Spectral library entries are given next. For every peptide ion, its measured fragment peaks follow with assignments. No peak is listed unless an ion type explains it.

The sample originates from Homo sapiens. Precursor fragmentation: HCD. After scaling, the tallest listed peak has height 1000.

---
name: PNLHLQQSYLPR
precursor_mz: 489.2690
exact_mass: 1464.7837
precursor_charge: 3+
m_z: [110.072, 136.077, 158.093, 175.120, 212.104, 223.157, 251.152, 255.146, 272.173, 325.188, 352.200, 365.194, 385.258, 434.254, 437.234, 462.249, 547.340, 548.323, 558.308, 562.801, 571.315, 575.335, 589.304, 635.354, 703.391, 745.398, 746.390, 763.414, 874.445, 891.477, 987.536, 1004.553]
RelativeIntensity: [467, 313, 152, 549, 376, 174, 490, 486, 639, 255, 176, 232, 370, 217, 114, 485, 92, 713, 85, 97, 162, 258, 124, 1000, 163, 135, 344, 610, 285, 351, 96, 323]
ion: ["imm H", "imm Y", "y_1-NH3", "y_1", "b_2", "int. LH-CO", "int. LH", "y_2-NH3", "y_2", "b_3", "b_6(2+)", "int. NLH", "y_3", "a_4", "y_7-H2O(2+)", "b_4", "a_5", "y_4", "b_5-NH3", "y_9-NH3(2+)", "y_9(2+)", "b_5", "b_10-NH3(2+)", "y_5", "b_6", "y_6-H2O", "y_6-NH3", "y_6", "y_7-NH3", "y_7", "y_8-NH3", "y_8"]
How sure: firm, 99%

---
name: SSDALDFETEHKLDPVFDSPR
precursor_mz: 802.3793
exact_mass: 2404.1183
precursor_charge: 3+
m_z: [110.071, 120.080, 147.076, 157.061, 157.133, 159.076, 169.133, 175.071, 175.119, 185.128, 187.071, 197.128, 203.066, 229.118, 235.107, 255.145, 263.102, 266.161, 272.087, 272.171, 274.103, 277.117, 290.098, 300.155, 333.140, 343.124, 359.203, 361.135, 368.155, 392.145, 415.181, 456.207, 494.271, 496.251, 621.298, 720.366, 817.418, 932.446, 966.460, 1045.529, 1173.624, 1310.681, 1439.722]
RelativeIntensity: [107, 73, 248, 153, 58, 66, 43, 189, 78, 36, 81, 31, 48, 49, 66, 57, 40, 146, 443, 75, 123, 31, 628, 72, 109, 122, 434, 360, 36, 34, 57, 41, 67, 34, 155, 49, 1000, 188, 59, 241, 159, 85, 32]
ion: ["imm H", "imm F", "a_2", "b_2-H2O", "int. AL-CO", "int. DA-CO", "int. PV-CO", "b_2", "y_1", "int. AL", "int. DA", "int. PV", "int. SD", "int. LD", "int. DF-CO", "y_2-NH3", "int. DF", "int. HK", "b_3-H2O", "y_2", "int. SDA", "int. FE", "b_3", "int. DAL", "a_4", "b_4-H2O", "y_3", "b_4", "int. TEH", "int. DFE", "int. DALD", "b_5-H2O", "int. HKLD", "int. TEHK", "y_5", "y_6", "y_7", "y_8", "b_17(2+)", "y_9", "y_10", "y_11", "y_12"]
How sure: firm, 99%